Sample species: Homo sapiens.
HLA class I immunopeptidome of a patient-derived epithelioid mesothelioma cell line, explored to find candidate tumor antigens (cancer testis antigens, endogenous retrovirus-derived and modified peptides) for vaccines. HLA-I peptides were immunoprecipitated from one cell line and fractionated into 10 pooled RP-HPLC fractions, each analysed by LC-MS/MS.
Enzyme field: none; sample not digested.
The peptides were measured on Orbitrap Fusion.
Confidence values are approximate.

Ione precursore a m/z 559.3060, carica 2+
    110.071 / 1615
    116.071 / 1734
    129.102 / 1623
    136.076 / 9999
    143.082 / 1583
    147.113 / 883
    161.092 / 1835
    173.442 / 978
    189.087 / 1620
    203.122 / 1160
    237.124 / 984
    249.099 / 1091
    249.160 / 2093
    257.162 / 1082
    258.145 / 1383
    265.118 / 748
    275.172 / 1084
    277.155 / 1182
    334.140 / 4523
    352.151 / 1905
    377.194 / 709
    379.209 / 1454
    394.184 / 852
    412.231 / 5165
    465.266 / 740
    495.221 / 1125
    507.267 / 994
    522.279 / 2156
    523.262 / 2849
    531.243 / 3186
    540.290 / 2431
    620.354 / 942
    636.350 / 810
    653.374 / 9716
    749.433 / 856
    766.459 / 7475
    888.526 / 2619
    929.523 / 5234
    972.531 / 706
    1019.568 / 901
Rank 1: STYLIQHQK - secure, 99%
PTMs: none; Elemental formula: C50H80N14O15; Monoisotopic mass: 1116.5928 Da; Precursor error: +4.2 ppm; Explained intensity: 81%; Cleavages seen: 7 of 8; Protein: Zinc finger protein 189 (ZNF189, O75820); Position in protein: 328-336; Species: Homo sapiens
Peak identities: 110.07 = immonium H, 129.10 = y_1-H2O, 136.08 = immonium Y, 147.11 = y_1, 161.09 = a_2, 189.09 = b_2, 237.12 = internal-TY-CO, 249.16 = internal-YL-CO, 257.16 = y_2-H2O, 258.15 = y_2-NH3, 265.12 = internal-TY, 275.17 = y_2, 277.16 = internal-YL, 334.14 = b_3-H2O, 352.15 = b_3, 379.21 = internal-IQH, 394.18 = internal-QHQ, 412.23 = y_3, 465.27 = y_7 2+, 507.27 = internal-IQHQ, 522.28 = y_4-H2O, 523.26 = y_4-NH3, 540.29 = y_4, 636.35 = y_5-NH3, 653.37 = y_5, 749.43 = y_6-NH3, 766.46 = y_6, 929.52 = y_7